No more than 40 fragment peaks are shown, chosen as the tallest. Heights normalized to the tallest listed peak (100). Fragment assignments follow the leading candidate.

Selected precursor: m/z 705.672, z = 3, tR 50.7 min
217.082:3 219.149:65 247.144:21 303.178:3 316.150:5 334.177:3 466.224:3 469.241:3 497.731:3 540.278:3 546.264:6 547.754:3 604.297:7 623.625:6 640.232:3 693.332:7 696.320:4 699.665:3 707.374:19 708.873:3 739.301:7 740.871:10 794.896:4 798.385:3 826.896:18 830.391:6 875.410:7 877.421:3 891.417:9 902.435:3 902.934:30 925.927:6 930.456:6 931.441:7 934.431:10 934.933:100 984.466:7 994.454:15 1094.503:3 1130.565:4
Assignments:
994.454,y8
497.731,y8^2
1130.565,y9 +K[+8.0142]
740.871,y13^2
798.385,y14^2 +D
826.896,y15^2 +G
891.417,y16^2 +E
934.933,y17^2 +S
623.625,y17^3
984.466,y18^2 +V
247.144,b2 +FV
334.177,b3 +S
930.456,y8-CH4SO
708.873,y13-CH4SO^2
794.896,y15-CH4SO^2
902.934,y17-CH4SO^2
925.927,y17-H2O^2
219.149,a2
699.665,p-H2O^3
217.082,internal SE
316.150,internal VSE
Candidates, best first: {"FVSEGDGGHVK[+8.0142]PTTFTM[+15.9949]R[+10.0083]D": "90%"}
Formula: C78[13C]12H137N19[15N]6O31S | Calculated mass: 2113.9858 Da | Explained intensity: 75% | Cleavages seen: 8 of 18 | Protein match: Programmed cell death protein 4 (Pdcd4, Q9VY91) | Protein's organism: Drosophila melanogaster | Precursor neutral mass: 2113.994 Da | Stretches of unproven order: G7-V10, P12-D19

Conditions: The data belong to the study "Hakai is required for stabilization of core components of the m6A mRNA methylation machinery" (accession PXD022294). The biological material was derived from Drosophila melanogaster. Sample conditions: strain: S2R+; material: cells; silac mix: Hakai knockdown (heavy) vs lacZ control knockdown (light), forward. Proteolysis: trypsin. The measurements used Q Exactive Plus as the mass spectrometer and HCD for fragmentation.